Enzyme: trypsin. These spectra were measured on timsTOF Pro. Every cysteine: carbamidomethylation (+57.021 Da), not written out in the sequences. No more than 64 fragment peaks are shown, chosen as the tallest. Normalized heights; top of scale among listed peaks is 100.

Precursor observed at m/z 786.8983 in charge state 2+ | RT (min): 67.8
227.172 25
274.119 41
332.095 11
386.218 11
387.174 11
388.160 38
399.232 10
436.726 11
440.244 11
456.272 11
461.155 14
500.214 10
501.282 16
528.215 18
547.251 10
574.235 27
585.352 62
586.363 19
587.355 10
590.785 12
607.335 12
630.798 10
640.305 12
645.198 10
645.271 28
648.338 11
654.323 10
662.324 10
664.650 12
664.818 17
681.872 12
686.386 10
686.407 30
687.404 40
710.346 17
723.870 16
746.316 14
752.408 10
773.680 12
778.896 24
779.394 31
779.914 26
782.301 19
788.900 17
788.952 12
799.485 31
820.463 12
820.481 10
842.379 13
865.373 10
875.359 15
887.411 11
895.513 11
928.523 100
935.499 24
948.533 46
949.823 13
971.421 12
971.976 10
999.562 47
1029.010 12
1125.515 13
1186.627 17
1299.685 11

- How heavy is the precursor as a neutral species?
  1571.782 Da, which is the difference m/z − 1.00728 multiplied by 2.

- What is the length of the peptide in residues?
  Residue count: 13.

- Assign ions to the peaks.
  y5 585.352
y6 +T 686.407
y7 +L 799.485
y8 +E 928.523
y9 +A 999.562
y11 +NW 1299.685
b2 +LC 274.119
b3 +N 388.160
b4 +W 574.235
b5 +A 645.271
b7 +EL 887.411
b8-NH3 971.421
internal CNW 461.155

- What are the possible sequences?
  LCNWAELTPEVLK (99%)